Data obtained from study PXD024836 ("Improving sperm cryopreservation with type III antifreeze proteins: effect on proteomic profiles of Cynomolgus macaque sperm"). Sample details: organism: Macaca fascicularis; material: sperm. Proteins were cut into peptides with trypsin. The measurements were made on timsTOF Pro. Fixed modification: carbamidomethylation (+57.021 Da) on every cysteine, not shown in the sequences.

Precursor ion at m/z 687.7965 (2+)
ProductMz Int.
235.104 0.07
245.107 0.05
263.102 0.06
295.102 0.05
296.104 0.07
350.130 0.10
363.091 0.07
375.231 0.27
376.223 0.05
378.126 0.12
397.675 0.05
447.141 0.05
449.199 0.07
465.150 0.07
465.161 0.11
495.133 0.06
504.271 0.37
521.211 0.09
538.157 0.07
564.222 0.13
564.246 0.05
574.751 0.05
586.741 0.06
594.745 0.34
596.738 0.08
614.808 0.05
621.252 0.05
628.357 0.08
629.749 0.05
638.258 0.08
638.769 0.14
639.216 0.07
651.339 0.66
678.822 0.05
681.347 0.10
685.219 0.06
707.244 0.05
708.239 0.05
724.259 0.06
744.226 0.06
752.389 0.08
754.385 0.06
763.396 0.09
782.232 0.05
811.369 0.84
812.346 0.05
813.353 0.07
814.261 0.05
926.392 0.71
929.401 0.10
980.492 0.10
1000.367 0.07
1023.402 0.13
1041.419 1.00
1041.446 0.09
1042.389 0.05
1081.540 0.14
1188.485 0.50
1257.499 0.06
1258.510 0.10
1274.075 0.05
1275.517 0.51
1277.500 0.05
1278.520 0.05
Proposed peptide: VSFDDCFESIR (99%)
PTMs: only the fixed ones
Chemical formula: C59H87N15O21S
Intensity explained: 69%
Backbone bonds with an ion: 8 of 10
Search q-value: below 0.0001
Measured neutral mass: 1373.578 Da
Order not shown by the fragments: S9-R11
Ions assigned:
int(SF)	235.104
int(SFD)	350.130
y3+	375.231
int(FDD)	378.126
y6-NH3++	397.675
b4+	449.199
y4+	504.271
y8++	521.211
int(FDDC)	538.157
b5+	564.222
y9++	594.745
y10-NH3++	629.749
y10++	638.258
y5+	651.339
b6+	724.259
y6+	811.369
y7+	926.392
b8+	1000.367
y8-H2O+	1023.402
y8+	1041.419
y9+	1188.485
y10-H2O+	1257.499
y10+	1275.517